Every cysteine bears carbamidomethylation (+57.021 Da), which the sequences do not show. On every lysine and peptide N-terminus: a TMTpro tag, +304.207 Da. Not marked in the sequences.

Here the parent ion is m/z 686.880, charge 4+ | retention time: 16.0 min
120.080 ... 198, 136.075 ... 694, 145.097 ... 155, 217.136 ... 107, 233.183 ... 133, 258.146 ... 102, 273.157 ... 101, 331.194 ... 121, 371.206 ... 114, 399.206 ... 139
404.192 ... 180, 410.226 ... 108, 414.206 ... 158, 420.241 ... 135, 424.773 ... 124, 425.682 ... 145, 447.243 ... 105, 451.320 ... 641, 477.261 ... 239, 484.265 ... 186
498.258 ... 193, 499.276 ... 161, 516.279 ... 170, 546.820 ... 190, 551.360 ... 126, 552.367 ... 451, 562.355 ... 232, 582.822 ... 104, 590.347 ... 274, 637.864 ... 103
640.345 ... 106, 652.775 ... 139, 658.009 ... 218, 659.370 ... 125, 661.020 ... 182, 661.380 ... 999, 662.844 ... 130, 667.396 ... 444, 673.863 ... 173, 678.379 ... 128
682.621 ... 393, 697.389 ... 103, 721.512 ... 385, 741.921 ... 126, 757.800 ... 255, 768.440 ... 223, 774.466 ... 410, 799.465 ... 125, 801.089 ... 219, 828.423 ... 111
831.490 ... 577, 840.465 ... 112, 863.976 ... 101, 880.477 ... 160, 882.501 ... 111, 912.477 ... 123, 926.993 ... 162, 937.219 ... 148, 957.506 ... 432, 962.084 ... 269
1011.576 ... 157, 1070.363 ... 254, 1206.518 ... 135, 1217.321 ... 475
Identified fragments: 451.320 [y1], 552.367 [y2], 667.396 [y3], 768.440 [y4], 880.477 [y13++], 957.506 [y15++], 420.241 [b1], 477.261 [b2], 590.347 [b3], 661.380 [b4], 774.466 [b5], 831.490 [b6], 562.355 [a3], 682.621 [precursor-NH3++++], 516.279 [int(PFVTA)], 120.080 [imm(F)], 136.075 [imm(Y)]
Sequence: DGLALGPGPFVTALEYATDTK [confident]
PTMs: only the fixed ones | Chemical formula: C113[13C]14H200N24[15N]4O38 | Calculated monoisotopic mass: 2743.4929 Da | Bonds covered: 11 of 20 | Measured neutral mass: 2743.491 Da | Order not shown by the fragments: P7-G8, P9-A17

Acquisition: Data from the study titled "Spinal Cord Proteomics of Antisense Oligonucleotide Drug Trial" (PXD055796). The analysed material came from Homo sapiens. Conditions of this sample: run type: fraction series; material: spinal cord tissue; extract: high-pH reversed-phase peptide fraction; fraction: 06. Proteins were subjected to digestion with trypsin. Tandem mass spectra were obtained on Orbitrap Astral by means of HCD fragmentation.